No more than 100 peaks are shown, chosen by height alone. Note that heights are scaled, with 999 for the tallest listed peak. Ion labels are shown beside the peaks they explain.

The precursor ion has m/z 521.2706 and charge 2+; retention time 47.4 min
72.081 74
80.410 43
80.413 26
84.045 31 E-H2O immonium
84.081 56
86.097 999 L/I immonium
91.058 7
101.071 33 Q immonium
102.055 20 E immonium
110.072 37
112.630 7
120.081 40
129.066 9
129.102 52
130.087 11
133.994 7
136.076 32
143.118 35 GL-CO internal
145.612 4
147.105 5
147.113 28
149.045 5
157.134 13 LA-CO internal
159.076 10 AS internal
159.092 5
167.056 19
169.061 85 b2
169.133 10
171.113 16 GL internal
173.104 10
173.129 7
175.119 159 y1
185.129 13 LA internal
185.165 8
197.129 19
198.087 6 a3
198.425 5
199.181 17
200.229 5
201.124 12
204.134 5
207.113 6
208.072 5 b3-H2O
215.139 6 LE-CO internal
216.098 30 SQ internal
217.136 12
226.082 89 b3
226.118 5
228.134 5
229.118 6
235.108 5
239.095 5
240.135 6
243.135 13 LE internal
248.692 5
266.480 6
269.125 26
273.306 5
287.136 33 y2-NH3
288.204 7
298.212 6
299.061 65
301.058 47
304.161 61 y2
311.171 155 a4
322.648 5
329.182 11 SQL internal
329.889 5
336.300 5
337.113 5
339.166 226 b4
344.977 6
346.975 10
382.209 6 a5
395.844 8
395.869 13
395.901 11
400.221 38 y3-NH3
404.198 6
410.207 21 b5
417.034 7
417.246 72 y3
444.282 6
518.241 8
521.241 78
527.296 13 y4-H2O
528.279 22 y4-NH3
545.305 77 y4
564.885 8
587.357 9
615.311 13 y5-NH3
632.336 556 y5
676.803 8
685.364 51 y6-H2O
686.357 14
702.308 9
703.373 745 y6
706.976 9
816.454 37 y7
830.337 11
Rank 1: AN[-17.0265]GLASQLER
Certainty: 0.75

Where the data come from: This one is from Schistosoma mansoni. Recorded for this sample: material: esophageal fragment; time: adult, 45 days after mouse infection. Peptides were produced with trypsin as the protease.